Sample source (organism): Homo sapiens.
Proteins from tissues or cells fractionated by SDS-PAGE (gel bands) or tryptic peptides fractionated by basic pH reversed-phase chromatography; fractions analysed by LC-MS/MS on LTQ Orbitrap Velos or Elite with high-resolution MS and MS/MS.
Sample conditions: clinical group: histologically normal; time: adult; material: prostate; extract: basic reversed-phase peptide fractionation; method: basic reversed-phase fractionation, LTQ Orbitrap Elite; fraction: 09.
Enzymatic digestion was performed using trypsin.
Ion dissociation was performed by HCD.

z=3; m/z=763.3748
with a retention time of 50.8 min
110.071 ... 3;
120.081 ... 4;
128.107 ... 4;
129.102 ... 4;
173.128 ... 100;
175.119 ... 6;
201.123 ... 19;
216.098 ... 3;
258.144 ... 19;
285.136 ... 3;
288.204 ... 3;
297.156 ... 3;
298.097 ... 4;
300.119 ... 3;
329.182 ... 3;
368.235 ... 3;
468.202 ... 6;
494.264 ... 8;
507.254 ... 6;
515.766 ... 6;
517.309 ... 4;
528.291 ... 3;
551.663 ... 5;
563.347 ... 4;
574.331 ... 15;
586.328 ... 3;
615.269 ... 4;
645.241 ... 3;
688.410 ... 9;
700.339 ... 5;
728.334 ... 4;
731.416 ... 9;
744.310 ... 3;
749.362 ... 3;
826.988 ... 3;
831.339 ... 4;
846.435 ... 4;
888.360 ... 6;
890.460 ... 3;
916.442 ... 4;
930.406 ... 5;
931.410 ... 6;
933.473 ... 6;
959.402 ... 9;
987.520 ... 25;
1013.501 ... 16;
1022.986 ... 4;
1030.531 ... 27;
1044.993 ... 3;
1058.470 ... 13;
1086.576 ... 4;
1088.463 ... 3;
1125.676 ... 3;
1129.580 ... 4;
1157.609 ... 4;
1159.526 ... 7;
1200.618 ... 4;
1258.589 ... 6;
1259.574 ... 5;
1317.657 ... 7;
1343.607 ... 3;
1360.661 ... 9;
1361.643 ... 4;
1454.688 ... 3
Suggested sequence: SIGASVEFHC[Carbamidomethyl]AVPSDR[Deamidated]GTQLR [95%]; alternatively SIGASVEFHC[Carbamidomethyl]AVPSDRGTQ[Deamidated]LR [5%]
Localization is not certain.
PTMs: carbamidomethylation on C10 and citrullination on R16 | Chemical formula: C96H154N30O33S | Precursor error: +0.5 ppm | Share of listed intensity explained: 63% | Bond coverage: 15 of 20 | Protein's organism: Homo sapiens | Neutral mass: 2287.103 Da | Stretches of unproven order: S1-I2, S5-F8, T18-Q19
Fragment assignments for the leading candidate:
110.071 immonium H
120.081 immonium F
173.128 a2+
175.119 y1+
201.123 b2+
216.098 internal GAS
258.144 b3+
285.136 internal FH
288.204 y2+
298.097 internal HC[Carbamidomethyl]
300.119 internal PSD
329.182 b4+
468.202 internal HC[Carbamidomethyl]AV
507.254 y9-NH3++
515.766 y9++
517.309 y4+
574.331 y5+
615.269 internal PSDR[Deamidated]GT
731.416 y6+
749.362 y13++
846.435 y7+
916.442 y8-NH3+
933.473 y8+
1013.501 y9-NH3+
1030.531 y9+
1129.580 y10+
1159.526 b11+
1200.618 y11+
1258.589 b12+
1360.661 y12+